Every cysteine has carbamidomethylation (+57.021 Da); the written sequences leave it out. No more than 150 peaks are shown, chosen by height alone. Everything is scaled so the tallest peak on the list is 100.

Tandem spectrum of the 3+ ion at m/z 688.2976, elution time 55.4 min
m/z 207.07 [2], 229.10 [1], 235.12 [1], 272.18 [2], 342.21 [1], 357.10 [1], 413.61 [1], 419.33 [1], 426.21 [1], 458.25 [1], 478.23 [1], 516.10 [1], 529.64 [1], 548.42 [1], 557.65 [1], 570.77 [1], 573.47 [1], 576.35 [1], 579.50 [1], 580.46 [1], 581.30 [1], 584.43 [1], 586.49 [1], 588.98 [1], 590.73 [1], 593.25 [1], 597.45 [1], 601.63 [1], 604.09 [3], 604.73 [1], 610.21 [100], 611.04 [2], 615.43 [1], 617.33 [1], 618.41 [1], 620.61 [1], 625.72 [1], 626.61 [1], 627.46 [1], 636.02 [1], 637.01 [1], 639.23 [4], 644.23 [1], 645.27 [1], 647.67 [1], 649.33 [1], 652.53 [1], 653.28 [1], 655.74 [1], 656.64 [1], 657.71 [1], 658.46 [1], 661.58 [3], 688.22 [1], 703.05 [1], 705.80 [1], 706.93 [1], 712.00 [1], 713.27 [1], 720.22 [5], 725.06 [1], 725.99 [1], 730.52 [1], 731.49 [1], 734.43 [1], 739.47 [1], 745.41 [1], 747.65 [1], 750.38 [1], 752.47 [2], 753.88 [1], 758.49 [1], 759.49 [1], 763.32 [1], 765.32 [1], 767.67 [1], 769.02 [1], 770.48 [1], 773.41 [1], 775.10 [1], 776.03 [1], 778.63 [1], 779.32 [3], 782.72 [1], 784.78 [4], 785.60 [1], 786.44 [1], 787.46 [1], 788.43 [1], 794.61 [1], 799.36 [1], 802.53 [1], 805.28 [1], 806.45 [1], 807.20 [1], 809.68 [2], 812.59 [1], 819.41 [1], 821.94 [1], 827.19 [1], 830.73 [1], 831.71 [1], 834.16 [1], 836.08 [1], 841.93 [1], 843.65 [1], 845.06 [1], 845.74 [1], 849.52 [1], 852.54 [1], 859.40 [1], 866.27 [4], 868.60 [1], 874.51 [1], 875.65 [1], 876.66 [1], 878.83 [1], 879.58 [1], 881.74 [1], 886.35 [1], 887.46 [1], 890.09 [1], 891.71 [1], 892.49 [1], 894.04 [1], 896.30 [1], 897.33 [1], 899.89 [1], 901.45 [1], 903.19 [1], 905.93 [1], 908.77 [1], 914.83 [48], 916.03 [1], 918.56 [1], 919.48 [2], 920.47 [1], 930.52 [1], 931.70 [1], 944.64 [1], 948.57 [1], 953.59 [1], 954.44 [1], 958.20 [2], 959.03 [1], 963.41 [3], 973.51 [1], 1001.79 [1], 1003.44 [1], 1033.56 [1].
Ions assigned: y11^2 720.22 | y12^2 +E 784.78 | y13^2 +Y 866.27 | y14^2 +P 914.83 | y14^3 610.21 | y15^3 +S 639.23
Candidates, best first:
1. FSPYEWHLEDNN(+0.98)EEPR - 0.45
2. FSPYEWHLEDN(+0.98)NEEPR - 0.45
The site of the modification is ambiguous.

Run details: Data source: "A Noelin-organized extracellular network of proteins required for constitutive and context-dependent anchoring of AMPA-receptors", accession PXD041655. Organisms in this study: Mus musculus and Rattus norvegicus. Sample conditions: method: Orbitrap Elite, nanoLC-MS/MS, CID top-10, positive; genotype: Noelin-1/2/3 triple knockout; treatment: affinity purification with anti-GluA1-4 antibody mix. Proteins were subjected to digestion with trypsin. How were the ions fragmented? By CID. Fragment tolerance: 0.5 m/z.